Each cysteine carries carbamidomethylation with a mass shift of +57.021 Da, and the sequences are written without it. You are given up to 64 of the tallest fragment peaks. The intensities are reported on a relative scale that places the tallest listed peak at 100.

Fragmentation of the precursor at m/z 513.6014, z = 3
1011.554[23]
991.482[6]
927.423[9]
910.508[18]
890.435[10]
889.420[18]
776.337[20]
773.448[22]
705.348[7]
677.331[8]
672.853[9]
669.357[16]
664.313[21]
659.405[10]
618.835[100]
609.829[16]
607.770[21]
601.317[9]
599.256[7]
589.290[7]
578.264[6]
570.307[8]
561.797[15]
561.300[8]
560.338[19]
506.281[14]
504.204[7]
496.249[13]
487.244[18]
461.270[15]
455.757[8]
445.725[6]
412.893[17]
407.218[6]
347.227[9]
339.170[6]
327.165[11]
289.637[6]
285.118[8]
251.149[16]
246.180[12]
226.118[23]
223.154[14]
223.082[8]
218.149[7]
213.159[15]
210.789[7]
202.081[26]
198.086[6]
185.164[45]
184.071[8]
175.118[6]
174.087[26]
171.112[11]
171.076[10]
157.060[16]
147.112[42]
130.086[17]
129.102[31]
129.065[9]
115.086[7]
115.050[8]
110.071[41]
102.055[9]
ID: NSTPQTHNVVNTVK
Assignment confidence: secure
Modifications: none | Backbone bonds with an ion: 12 of 13 | Neutral mass: 1537.782 Da
Annotation:
mz,ion
110.071,H immonium
129.102,y1-H2O
130.086,y1-NH3
147.112,y1
174.087,a2
184.071,b2-H2O
202.081,b2
226.118,internal PQ
246.180,y2
285.118,b3-H2O
327.165,internal TPQ
347.227,y3
412.893,y11+++
455.757,y8++
461.270,y4
506.281,y9++
560.338,y5
561.300,y10-H2O++
561.797,y10-NH3++
570.307,y10++
578.264,internal PQTHN
609.829,y11-H2O++
618.835,y11++
659.405,y6
669.357,y12++
677.331,internal PQTHNV
773.448,y7
910.508,y8
1011.554,y9

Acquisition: Sample source (organism): Actinia fragacea. Sample conditions: extract: SDT buffer protein extract, trypsin digest. The digest was prepared with trypsin. Recorded with HCD fragmentation (instrument: Q Exactive HF).